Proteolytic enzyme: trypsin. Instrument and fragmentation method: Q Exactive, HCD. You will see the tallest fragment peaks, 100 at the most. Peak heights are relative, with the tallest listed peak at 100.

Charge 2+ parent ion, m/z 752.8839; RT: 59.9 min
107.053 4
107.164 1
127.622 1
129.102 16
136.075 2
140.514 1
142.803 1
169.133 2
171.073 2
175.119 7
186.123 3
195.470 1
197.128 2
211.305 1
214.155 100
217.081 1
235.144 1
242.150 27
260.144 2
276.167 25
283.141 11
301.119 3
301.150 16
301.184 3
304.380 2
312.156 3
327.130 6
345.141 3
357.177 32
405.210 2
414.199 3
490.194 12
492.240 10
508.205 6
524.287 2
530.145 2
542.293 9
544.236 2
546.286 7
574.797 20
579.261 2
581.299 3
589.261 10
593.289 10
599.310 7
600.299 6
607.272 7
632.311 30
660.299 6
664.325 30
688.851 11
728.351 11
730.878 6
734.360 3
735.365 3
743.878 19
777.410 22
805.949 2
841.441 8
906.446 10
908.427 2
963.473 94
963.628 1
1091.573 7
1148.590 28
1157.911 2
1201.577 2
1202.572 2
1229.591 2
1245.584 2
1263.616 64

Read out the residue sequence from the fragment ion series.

Taking the precursor at m/z 752.8839 with its charge of 2+, we get a neutral mass of 1503.753 Da.

y series, C-terminal residue first, counted from water plus a proton (19.018):
y1 175.119: +156.101 = R
y2 276.167: +101.048 = T
y3 405.210: +129.043 = E
y4 492.240: +87.030 = S
y5 593.289: +101.049 = T
y6 664.325: +71.036 = A
y7 777.410: +113.085 = L/I
y8 906.446: +129.036 = E
y9 963.473: +57.027 = G
y10 1091.573: +128.100 = K
y11 1148.590: +57.017 = G
y12 1263.616: +115.026 = D
The last y ion falls 241.14 short of MH+, which corresponds to a gap, perhaps L/I + Q

We read the b series from the N-terminus, starting from a proton (1.007):
b2 242.150: +241.143 = a gap, perhaps L/I + Q
b3 357.177: +115.027 = D
b4 414.199: +57.022 = G
b5 542.293: +128.094 = K
b6 599.310: +57.017 = G
b7 728.351: +129.041 = E
b8 841.441: +113.090 = L/I
b? 1229.591: +388.150 = a gap, left open
Spacing between the final b ion and MH+ minus water: 257.16 = a gap, perhaps R + T

Combined: [241.143]DGKGELATSETR. These steps give only the mass of each gap. L = Leu or Ile.

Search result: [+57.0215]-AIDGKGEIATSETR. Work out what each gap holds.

- [+57.0215]-AI: calculated 241.143, observed 241.143
The whole peptide comes to 1503.753 Da, against 1503.753 measured.

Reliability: fairly high, 85%
Fragment matches: y1 at 175.119, internal GK at 186.123, a2 at 214.155, internal SE at 217.081, b2 at 242.150, y2 at 276.167, internal DGK at 301.150, b3 at 357.177, y3 at 405.210, b4 at 414.199, y4 at 492.240, b5-H2O at 524.287, b5 at 542.293, y10++ at 546.286, y11++ at 574.797, b6-H2O at 581.299, y5 at 593.289, b6 at 599.310, y12++ at 632.311, y6 at 664.325, y13++ at 688.851, b7 at 728.351, p-H2O++ at 743.878, y7 at 777.410, b8 at 841.441, y8 at 906.446, y9 at 963.473, y10 at 1091.573, y11 at 1148.590, b12 at 1229.591, y12 at 1263.616